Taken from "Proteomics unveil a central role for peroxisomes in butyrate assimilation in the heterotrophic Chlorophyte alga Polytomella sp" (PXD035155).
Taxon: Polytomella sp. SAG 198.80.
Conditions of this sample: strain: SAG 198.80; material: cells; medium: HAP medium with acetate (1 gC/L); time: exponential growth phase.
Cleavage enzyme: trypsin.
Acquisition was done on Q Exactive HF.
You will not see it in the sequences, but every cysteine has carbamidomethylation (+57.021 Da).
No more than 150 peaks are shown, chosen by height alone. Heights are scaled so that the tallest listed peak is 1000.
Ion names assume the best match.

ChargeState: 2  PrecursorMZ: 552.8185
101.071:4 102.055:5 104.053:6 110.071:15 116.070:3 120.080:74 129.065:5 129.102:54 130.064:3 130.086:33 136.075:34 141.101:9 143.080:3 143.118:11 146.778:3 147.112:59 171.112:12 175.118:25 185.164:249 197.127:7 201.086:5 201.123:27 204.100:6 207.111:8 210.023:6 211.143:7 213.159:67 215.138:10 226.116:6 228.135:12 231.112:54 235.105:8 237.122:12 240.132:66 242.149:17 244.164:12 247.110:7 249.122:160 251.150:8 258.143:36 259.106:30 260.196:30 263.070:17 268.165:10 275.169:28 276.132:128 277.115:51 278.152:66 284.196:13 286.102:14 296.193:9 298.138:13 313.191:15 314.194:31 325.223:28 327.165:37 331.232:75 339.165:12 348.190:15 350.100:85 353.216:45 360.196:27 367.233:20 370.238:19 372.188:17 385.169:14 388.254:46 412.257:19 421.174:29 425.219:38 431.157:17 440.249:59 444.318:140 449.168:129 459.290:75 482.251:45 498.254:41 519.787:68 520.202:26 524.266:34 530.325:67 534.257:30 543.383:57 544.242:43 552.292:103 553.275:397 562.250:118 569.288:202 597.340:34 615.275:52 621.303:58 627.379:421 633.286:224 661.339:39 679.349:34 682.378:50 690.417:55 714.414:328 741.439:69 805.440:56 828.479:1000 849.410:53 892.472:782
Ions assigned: 104.053 immonium M, 129.102 y1-H2O, 130.086 y1-NH3, 147.112 y1, 185.164 a2, 213.159 b2, 260.196 y2, 284.196 internal VLA, 331.232 y3, 350.100 internal SDM[Oxidation], 360.196 internal M[Oxidation]VL, 444.318 y4, 449.168 internal VSDM[Oxidation], 498.254 b5-CH4SO, 534.257 a5, 543.383 y5, 544.242 b5-H2O, 562.250 b5, 690.417 y6, 805.440 y7, 828.479 y8-CH4SO, 892.472 y8
Suggested sequence: LVSDM[Oxidation]VLAIK
Conf.: almost certain
Modified residues: oxidation on M5
Elemental formula: C49H89N11O15S
Monoisotopic mass: 1103.6260 Da
Matched intensity: 45%
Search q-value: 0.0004
Protein: Lysine--tRNA ligase (PPAR00522_LOCUS17326, A0A7S0YMZ5)
Position in protein: 416-425
Stretches of unproven order: L1-V2